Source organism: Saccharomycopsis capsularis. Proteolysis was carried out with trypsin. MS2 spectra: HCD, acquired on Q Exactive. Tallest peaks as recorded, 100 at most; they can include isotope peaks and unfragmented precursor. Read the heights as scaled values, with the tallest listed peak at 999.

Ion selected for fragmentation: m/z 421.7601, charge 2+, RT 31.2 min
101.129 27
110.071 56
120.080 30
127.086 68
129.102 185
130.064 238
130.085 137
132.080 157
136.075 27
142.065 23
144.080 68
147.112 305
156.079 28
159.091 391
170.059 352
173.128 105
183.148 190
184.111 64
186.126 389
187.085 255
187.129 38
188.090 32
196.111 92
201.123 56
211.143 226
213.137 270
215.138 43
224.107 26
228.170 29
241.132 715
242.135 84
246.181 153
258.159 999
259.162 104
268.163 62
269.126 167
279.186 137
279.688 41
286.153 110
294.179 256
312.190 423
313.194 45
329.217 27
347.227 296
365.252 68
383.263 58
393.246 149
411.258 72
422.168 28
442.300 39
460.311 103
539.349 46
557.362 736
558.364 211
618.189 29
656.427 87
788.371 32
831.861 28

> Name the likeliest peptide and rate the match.
WVPLTVK - high, 99%

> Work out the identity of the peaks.
147.112	y1
246.181	y2
347.227	y3
460.311	y4
557.362	y5
279.186	y5²⁺
656.427	y6
286.153	b2
129.102	y1-H2O
130.085	y1-NH3
228.170	y2-H2O
329.217	y3-H2O
442.300	y4-H2O
539.349	y5-H2O
258.159	a2
173.128	internal TV-CO
183.148	internal PL-CO
201.123	internal TV
211.143	internal PL
215.138	internal LT
294.179	internal PLT-H2O
312.190	internal PLT
411.258	internal VPLT
159.091	imm W
259.162	a2 iso1
279.688	y5²⁺ iso1
313.194	internal PLT iso1
558.364	y5 iso1